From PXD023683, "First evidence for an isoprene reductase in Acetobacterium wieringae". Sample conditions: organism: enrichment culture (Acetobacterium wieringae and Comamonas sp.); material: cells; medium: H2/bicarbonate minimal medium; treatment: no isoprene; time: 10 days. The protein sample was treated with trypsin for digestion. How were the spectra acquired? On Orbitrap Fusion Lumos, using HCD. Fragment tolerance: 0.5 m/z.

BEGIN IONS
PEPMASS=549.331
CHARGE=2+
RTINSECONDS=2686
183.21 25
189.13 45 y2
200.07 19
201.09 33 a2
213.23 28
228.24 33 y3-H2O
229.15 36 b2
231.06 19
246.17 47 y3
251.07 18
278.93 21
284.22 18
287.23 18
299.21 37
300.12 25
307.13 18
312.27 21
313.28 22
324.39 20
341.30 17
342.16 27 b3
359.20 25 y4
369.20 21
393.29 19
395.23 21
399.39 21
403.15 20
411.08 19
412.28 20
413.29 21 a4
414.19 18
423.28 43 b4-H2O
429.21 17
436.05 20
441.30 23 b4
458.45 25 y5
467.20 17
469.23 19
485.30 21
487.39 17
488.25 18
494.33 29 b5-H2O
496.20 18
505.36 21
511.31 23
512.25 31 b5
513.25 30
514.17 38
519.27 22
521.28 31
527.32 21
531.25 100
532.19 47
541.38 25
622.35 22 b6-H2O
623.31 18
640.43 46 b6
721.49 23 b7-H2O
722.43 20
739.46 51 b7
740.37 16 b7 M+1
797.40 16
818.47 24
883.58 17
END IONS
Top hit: EVLVAQVLGGL - 0.99
Modifications: none
Molecular formula: C50H88N12O15
Intensity explained: 35%
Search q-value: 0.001
Observed mass: 1096.647 Da
Peptide ends: one end was not made by the enzyme